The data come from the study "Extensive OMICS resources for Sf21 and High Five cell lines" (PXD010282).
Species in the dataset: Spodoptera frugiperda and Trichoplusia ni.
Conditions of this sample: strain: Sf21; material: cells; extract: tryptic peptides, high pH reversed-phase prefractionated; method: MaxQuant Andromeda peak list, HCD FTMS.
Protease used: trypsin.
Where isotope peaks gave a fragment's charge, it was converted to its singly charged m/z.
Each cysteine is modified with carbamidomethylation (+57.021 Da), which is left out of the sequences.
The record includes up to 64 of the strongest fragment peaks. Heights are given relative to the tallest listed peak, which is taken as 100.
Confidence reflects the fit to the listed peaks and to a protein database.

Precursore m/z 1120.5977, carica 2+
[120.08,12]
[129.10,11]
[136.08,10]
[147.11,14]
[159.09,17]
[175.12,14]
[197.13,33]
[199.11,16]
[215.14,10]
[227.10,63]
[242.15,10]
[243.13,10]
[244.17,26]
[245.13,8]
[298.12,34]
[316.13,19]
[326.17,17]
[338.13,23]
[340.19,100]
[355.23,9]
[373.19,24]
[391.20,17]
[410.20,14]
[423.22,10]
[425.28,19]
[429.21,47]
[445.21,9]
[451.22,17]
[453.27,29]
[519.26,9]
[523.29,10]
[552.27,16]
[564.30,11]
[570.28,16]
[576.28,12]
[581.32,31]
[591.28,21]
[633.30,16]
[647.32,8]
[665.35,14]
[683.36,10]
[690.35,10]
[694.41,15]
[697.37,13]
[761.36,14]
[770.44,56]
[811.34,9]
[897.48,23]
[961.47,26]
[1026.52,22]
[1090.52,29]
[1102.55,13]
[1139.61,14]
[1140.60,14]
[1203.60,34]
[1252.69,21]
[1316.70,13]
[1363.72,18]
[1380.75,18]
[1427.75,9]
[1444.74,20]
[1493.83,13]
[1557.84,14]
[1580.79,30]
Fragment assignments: y1+ = 147.11, y2+ = 244.17, y3+ = 391.20, y4+ = 519.26, y5+ = 647.32, y6+ = 761.36, y8+ = 961.47, y9+ = 1090.52, y10+ = 1203.60, y12+ = 1444.74, y13+ = 1557.84, b2+ = 215.14, b5+ = 570.28, b6+ = 683.36, y1-H2O+ = 129.10, y6-CH4SO+ = 697.37, y8-CH4SO+ = 897.48, y9-CH4SO+ = 1026.52, y11-CH4SO+ = 1252.69, y12-CH4SO+ = 1380.75, y13-CH4SO+ = 1493.83, b2-H2O+ = 197.13, b3-H2O+ = 326.17, b4-H2O+ = 423.22, b5-H2O+ = 552.27, b6-H2O+ = 665.35, internal PEL = 340.19, internal LIQ = 355.23, internal PELI = 453.27, internal PELIQL = 694.41
Interpretation: ITEPELIQLLESLNQQM(ox)PK [very strong]
Monoisotopic mass: 2239.1770 Da | Precursor mass error: +1.7 ppm | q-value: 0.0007 | Observed mass: 2239.181 Da | Residues whose order the peaks leave open: I1-T2, E3-E5, Q8-L9, S12-L13